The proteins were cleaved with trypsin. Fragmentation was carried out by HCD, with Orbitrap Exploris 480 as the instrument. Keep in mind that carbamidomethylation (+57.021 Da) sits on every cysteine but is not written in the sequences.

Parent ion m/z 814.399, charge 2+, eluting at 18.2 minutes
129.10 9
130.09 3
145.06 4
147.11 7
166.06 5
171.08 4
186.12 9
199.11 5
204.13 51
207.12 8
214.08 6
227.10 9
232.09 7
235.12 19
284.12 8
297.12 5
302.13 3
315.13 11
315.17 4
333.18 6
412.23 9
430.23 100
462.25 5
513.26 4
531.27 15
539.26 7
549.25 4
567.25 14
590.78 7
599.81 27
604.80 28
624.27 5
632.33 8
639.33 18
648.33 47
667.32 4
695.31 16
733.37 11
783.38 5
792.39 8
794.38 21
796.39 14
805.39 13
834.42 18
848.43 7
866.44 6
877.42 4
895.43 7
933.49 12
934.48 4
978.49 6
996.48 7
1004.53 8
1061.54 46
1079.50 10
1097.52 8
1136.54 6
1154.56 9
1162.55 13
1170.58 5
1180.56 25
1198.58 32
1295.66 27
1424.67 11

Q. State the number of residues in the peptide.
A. Residue count: 17.

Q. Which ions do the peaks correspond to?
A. 147.11 -> y1+ +K, 204.13 -> y2+ +G, 430.23 -> y4+ +PE, 531.27 -> y5+ +T, 632.33 -> y6+ +T, 733.37 -> y7+ +T, 834.42 -> y8+ +T, 933.49 -> y9+ +V, 1004.53 -> y10+ +A, 1061.54 -> y11+ +G, 599.81 -> y12++ +H, 1295.66 -> y13+ +P, 648.33 -> y13++, 145.06 -> b2+ +SG, 232.09 -> b3+ +S, 567.25 -> b6+ +TPH, 624.27 -> b7+ +G, 695.31 -> b8+ +A, 794.38 -> b9+ +V, 895.43 -> b10+ +T, 996.48 -> b11+ +T, 1097.52 -> b12+ +T, 1424.67 -> b15+ +TPE, 129.10 -> y1-H2O+, 130.09 -> y1-NH3+, 186.12 -> y2-H2O+, 315.17 -> y3-H2O+, 513.26 -> y5-H2O+, 639.33 -> y13-H2O++, 214.08 -> b3-H2O+, 315.13 -> b4-H2O+, 877.42 -> b10-H2O+, 1079.50 -> b12-H2O+, 1180.56 -> b13-H2O+, 590.78 -> b13-H2O++, 539.26 -> a6+, 667.32 -> a8+, 805.39 -> precursor-H2O++, 199.11 -> internal TP, 207.12 -> internal PH-CO, 227.10 -> internal PE, 235.12 -> internal PH, 284.12 -> internal PEG, 462.25 -> internal PHGAV

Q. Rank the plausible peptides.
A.
- SGSTPHGAVTTTTPEGK (99%)

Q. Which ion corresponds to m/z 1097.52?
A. Ion b12+ is the peak at m/z 1097.52: the first 12 residues (SGSTPHGAVTTT), charge 1+.

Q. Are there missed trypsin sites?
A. None present.

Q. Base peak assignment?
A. m/z 430.23 = y4+; the last 4 residues (PEGK), charge 1+.